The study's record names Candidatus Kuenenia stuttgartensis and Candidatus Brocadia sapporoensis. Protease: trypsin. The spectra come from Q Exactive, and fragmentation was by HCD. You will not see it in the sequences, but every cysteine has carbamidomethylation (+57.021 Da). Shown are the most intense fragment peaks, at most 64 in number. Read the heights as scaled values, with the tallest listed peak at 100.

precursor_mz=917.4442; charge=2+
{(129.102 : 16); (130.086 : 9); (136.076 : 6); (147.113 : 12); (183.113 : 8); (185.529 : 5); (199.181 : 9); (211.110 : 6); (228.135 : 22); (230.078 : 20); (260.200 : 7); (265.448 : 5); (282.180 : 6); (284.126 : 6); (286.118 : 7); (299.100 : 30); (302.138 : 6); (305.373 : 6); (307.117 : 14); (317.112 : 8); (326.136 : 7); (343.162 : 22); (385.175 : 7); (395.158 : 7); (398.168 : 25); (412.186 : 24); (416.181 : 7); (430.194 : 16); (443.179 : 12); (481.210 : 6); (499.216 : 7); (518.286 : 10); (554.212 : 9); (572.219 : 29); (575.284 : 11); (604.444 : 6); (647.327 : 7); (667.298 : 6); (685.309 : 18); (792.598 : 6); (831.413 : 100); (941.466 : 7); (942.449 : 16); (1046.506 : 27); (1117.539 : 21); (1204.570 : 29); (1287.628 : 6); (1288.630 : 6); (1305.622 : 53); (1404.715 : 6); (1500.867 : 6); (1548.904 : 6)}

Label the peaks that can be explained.
147.113  y1+
260.200  y2+
518.286  y4+
647.327  y5+
831.413  y7+
1046.506  y9+
1117.539  y10+
1204.570  y11+
1305.622  y12+
228.135  b2+
343.162  b3+
430.194  b4+
129.102  y1-H2O+
130.086  y1-NH3+
941.466  y8-H2O+
942.449  y8-NH3+
211.110  b2-NH3+
326.136  b3-NH3+
412.186  b4-H2O+
230.078  int ND
284.126  int DSV-H2O
299.100  int NDS-H2O
302.138  int DSV
317.112  int NDS
416.181  int NDSV
443.179  int PSEE
572.219  int PSEEE
685.309  int PSEEEI

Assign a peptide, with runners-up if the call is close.
INDSVTSASQPSEEEIK [99%]